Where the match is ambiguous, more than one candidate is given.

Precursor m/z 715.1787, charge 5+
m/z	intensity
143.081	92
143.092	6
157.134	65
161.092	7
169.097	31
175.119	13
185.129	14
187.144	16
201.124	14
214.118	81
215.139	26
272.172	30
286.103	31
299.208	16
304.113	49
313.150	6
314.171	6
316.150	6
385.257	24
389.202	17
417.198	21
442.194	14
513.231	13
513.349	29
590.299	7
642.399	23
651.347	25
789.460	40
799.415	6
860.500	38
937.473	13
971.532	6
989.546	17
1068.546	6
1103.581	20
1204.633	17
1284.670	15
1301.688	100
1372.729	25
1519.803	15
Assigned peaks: 175.119 is y1, 272.172 is y2, 385.257 is y3, 513.349 is y4, 642.399 is y5, 789.460 is y6, 860.500 is y7, 989.546 is y8, 1103.581 is y9, 1204.633 is y10, 1301.688 is y11, 651.347 is y11 2+, 1372.729 is y12, 1519.803 is y13, 143.081 is b2, 214.118 is b3, 971.532 is y8-H2O, 1284.670 is y11-NH3, 157.134 is int. AI-CO, 169.097 is int. AP, 185.129 is int. AI, 187.144 is int. IT-CO, 215.139 is int. IT, 286.103 is int. TSD-H2O, 304.113 is int. TSD, 313.150 is int. PTN, 314.171 is int. LEA, 316.150 is int. SDI, 417.198 is int. ITSD, 442.194 is int. PTNE, 513.231 is int. PTNEA
Rank 1: AAAITSDILEALGRDGHFTLFAPTNEAFEKLPR, probability 0.90
Modifications: none
Chemical formula: C161H251N43O49
Matched intensity: 91%
Bond coverage: 15 of 32
Source protein: Periostin (POSTN, Q15063)
Organism: Homo sapiens

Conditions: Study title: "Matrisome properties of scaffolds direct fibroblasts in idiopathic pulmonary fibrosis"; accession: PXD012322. Sample origin: Homo sapiens. Experimental condition: clinical group: healthy. Digest: trypsin. The fragmentation method was HCD, and the measurements were made on Q Exactive.